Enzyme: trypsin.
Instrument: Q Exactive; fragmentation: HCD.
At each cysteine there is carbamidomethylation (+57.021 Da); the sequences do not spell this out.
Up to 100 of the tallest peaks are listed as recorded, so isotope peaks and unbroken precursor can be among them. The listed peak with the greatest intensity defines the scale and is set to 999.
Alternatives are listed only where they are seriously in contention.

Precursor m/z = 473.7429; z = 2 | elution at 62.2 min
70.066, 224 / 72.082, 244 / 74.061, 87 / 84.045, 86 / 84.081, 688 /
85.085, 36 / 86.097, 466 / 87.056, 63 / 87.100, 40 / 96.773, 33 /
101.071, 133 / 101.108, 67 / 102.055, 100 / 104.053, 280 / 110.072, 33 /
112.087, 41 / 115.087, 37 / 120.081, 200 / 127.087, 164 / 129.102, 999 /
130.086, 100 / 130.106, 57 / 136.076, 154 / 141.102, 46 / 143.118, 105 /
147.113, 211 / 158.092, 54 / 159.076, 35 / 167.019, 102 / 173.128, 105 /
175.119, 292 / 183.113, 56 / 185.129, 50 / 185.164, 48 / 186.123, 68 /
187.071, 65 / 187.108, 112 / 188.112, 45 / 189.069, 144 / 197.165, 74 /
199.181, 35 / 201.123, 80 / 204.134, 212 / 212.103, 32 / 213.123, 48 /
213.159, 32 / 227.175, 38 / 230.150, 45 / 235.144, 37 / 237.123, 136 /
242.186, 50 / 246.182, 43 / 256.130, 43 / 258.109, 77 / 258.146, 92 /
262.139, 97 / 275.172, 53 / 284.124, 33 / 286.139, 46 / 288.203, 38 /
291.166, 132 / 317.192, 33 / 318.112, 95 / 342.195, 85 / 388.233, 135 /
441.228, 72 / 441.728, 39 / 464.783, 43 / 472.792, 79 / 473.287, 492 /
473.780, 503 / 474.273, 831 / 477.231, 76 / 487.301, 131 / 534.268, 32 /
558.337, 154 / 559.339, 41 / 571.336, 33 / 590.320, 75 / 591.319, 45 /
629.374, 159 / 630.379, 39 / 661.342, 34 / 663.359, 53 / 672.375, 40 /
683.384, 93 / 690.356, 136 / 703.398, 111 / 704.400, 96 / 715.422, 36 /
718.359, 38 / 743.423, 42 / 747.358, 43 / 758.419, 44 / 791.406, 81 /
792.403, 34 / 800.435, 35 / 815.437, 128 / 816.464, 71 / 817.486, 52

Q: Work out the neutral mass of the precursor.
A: (m/z − 1.00728) × 2 = 945.471 Da.

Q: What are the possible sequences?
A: MGEAAVAAAR, firm, 99%

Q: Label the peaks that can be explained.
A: 72.082 is immonium V; 84.045 is immonium E-18; 102.055 is immonium E; 104.053 is immonium M; 112.087 is immonium R-17; 158.092 is y1-17; 175.119 is y1; 189.069 is b2; 258.109 is internal GEA; 317.192 is y3; 318.112 is b3; 388.233 is y4; 487.301 is y5; 558.337 is y6; 559.339 is y6 isotope; 629.374 is y7; 630.379 is y7 isotope; 758.419 is y8; 815.437 is y9

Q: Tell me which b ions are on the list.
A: b2 and b3.

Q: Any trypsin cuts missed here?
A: No.